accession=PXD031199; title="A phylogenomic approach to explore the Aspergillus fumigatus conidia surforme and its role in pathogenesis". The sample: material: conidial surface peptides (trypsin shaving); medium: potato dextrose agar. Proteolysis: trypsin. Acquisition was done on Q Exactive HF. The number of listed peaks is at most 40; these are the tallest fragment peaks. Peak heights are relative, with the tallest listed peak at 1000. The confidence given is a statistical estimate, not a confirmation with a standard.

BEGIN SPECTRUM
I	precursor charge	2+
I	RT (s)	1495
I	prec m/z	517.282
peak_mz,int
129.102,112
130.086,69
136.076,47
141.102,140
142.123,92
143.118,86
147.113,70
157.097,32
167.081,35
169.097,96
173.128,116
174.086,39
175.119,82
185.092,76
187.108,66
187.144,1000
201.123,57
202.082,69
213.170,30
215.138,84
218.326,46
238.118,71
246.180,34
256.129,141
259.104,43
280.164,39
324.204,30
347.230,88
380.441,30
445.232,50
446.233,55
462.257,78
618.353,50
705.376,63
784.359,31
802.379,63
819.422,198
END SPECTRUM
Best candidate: TINSGVDTVK (prob. 99%)
Modifications: none; Theoretical neutral mass: 1032.5451 Da; Matched intensity: 64%; Cleavages seen: 7 of 9; Order taken from the database: T1-I2, G5-V6
Explained peaks: 129.102 (y1-H2O); 130.086 (y1-NH3); 147.113 (y1); 157.097 (int(GV)); 173.128 (int(TV-CO)); 174.086 (int(NS-CO)); 187.144 (a2); 201.123 (int(TV)); 202.082 (int(NS)); 215.138 (b2); 246.180 (y2); 259.104 (int(NSG)); 347.230 (y3); 445.232 (y4-NH3); 462.257 (y4); 618.353 (y6); 705.376 (y7); 819.422 (y8)